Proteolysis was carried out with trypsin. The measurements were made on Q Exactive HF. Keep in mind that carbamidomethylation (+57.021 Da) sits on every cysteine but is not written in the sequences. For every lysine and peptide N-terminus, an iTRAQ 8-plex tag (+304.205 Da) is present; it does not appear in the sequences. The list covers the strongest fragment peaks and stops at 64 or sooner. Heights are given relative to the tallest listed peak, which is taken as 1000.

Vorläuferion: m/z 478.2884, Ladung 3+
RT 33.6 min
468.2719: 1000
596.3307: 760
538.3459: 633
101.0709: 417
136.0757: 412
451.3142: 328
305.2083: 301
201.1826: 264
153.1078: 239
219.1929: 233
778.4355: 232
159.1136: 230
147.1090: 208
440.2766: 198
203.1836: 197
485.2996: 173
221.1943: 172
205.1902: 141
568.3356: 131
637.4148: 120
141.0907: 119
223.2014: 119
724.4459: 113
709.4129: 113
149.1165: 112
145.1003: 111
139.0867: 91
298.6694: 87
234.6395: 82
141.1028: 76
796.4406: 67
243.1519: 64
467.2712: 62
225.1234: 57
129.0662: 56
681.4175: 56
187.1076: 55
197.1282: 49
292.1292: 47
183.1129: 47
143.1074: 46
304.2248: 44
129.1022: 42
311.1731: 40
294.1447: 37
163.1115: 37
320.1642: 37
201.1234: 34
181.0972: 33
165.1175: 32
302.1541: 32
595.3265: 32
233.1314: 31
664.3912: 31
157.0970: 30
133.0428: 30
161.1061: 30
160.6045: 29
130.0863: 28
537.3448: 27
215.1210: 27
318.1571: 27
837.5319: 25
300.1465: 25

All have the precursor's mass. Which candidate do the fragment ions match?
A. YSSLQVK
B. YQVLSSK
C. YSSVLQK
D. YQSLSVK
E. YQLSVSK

The peptide is YQLSVSK (E).

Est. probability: 99%
Peaks accounted for: 468.27 b1, 596.33 b2, 538.35 y2, 101.07 Imm-Q, 136.08 Imm-Y, 451.31 y1, 305.21 intact tag, 778.44 b4-H2O, 440.28 a1, 568.34 a2, 637.41 y3, 724.45 y4, 709.41 b3, 796.44 b4, 681.42 a3, 187.11 int. SV, 183.11 int. LS-H2O, 201.12 int. LS, 837.53 y5